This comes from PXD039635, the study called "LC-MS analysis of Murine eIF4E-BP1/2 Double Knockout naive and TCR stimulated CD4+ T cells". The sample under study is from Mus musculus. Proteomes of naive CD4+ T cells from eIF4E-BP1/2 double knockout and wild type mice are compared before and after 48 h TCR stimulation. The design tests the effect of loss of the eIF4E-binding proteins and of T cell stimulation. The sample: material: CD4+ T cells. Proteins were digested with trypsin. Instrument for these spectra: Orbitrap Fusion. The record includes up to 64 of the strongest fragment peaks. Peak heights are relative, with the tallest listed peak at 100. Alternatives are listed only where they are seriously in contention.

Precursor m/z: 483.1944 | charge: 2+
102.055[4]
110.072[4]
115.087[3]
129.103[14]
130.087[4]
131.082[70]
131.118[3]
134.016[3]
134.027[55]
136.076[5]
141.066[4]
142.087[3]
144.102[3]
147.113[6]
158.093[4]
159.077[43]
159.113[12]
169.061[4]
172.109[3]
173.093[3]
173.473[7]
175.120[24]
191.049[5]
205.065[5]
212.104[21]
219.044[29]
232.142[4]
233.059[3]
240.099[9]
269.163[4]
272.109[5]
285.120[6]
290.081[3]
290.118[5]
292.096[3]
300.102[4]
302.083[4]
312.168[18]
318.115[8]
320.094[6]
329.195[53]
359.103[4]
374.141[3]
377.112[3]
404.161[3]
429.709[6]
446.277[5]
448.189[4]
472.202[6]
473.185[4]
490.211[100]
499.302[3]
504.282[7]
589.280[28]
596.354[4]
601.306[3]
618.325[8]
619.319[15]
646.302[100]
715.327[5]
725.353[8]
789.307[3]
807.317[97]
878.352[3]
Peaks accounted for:
a2	131.082
b2-H2O	141.066
y1-NH3	158.093
b2	159.077
y1	175.120
int C[Carboxymethyl]G-CO	191.049
int AC[Carboxymethyl]-CO	205.065
int C[Carboxymethyl]G	219.044
y2	232.142
int AC[Carboxymethyl]	233.059
int AC[Carboxymethyl]G	290.081
a3	292.096
b3-H2O	302.083
y3-NH3	312.168
int C[Carboxymethyl]GV	318.115
b3	320.094
y3	329.195
b4-H2O	359.103
b4	377.112
y7^2	404.161
y4-H2O	472.202
y4-NH3	473.185
y4	490.211
y5	589.280
y6	646.302
y7	807.317
y8	878.352
Putative peptide: SAC[Carboxymethyl]GVC[Carboxymethyl]PGR
P(correct): 0.99
Calculated monoisotopic mass: 964.3743 Da
Error: -0.0 ppm
Matched intensity: 71%
Cleavages seen: 8 of 8
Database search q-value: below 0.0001
Protein: Large ribosomal subunit protein eL34 (Rpl34, Q9D1R9)
Residues: 44-52
Organism: Mus musculus
Precursor neutral mass: 964.374 Da
Order taken from the database: none